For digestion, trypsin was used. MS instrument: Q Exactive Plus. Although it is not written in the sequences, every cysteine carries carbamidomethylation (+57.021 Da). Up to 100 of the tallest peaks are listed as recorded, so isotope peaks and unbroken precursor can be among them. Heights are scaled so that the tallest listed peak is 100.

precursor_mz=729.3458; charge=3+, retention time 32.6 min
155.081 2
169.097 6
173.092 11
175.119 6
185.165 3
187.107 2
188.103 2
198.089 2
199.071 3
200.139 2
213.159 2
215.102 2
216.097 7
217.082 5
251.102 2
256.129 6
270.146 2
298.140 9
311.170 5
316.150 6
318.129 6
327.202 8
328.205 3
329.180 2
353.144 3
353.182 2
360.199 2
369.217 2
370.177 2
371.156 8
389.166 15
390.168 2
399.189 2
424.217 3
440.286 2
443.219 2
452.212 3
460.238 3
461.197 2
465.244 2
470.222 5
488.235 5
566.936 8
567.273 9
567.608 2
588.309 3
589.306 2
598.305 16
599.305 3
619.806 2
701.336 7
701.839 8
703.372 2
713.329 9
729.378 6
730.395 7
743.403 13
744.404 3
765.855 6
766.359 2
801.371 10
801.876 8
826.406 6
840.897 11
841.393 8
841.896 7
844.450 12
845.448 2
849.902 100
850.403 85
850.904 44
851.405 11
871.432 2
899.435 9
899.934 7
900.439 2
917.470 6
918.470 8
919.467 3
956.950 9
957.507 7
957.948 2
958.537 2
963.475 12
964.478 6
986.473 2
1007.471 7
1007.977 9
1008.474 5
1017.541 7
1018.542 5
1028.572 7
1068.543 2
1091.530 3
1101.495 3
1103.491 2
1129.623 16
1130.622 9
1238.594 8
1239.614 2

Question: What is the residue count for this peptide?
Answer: 19 residues.

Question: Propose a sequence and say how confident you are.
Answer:
- ATTDVPAEYFQHLDHTGQR - 99%

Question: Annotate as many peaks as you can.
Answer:
mz,ion
155.08,b2-18
169.10,internal-PA
173.09,b2
175.12,y1
187.11,internal-DV-28
199.07,internal-TD-18
215.10,internal-DV
217.08,internal-TD
256.13,b3-18
298.14,internal-PAE
316.15,internal-TDV
318.13,internal-TTD
360.20,y3
371.16,b4-18
389.17,b4
390.17,b4 iso1
460.24,a5
470.22,b5-18
488.24,b5
598.31,y5
599.31,y5 iso1
619.81,y10(2+)
701.34,y11(2+)
701.84,y11(2+) iso1
713.33,y6
765.86,y12(2+)
766.36,y12(2+) iso1
801.37,y13(2+)
801.88,y13(2+) iso1
840.90,y14-18(2+)
841.39,y14-18(2+) iso1
841.90,y14-18(2+) iso2
849.90,y14(2+)
850.40,y14(2+) iso1
850.90,y14(2+) iso2
851.41,y14(2+) iso3
899.44,y15(2+)
899.93,y15(2+) iso1
900.44,y15(2+) iso2
956.95,y16(2+)
963.48,y8
964.48,y8 iso1
1007.47,y17(2+)
1007.98,y17(2+) iso1
1008.47,y17(2+) iso2
1091.53,y9
1238.59,y10

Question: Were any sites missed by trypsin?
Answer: Missed sites: 0.